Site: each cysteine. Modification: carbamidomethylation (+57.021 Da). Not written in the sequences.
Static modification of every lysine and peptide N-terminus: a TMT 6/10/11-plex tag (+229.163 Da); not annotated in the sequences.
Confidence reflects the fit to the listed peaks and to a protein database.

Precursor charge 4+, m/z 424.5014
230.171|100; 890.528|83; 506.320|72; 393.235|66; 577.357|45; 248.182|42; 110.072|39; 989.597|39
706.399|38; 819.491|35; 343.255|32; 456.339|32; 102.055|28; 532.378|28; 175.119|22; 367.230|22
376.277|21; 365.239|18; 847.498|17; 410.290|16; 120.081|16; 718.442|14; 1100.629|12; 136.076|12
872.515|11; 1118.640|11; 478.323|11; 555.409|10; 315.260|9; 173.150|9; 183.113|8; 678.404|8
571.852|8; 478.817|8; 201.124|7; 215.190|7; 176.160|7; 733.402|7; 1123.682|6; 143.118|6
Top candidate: YLAEVATGEKR
Probability correct: 0.99
Lower-ranked matches: none
Modifications: only the fixed ones
Protein match: 14-3-3 protein gamma (YWHAG, P61981)
Explained peaks: 102.055 = imm E; 136.076 = imm Y; 175.119 = y1; 230.171 = whole tag; 365.239 = a1; 393.235 = b1; 478.323 = a2; 506.320 = b2; 532.378 = y2; 577.357 = b3; 678.404 = a4; 706.399 = b4; 718.442 = y4; 819.491 = y5; 872.515 = y6-H2O; 890.528 = y6; 989.597 = y7; 1100.629 = y8-H2O; 1118.640 = y8

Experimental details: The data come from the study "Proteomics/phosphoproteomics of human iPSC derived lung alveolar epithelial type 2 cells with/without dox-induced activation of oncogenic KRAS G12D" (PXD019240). The sample comes from Homo sapiens. Sample details: strain: iPSC line with NKX2-1 GFP and SFTPC tdTomato reporters; material: iPSC-derived alveolar epithelial type 2 cells; genotype: doxycycline-inducible KRAS G12D in AAVS1; extract: whole proteome; tmt mix: doxycycline vs vehicle. Digested with trypsin. Analysis was carried out on Q Exactive HF-X. Peaks come from MaxQuant's processed lists, in which most multiply charged fragments are given as 1+.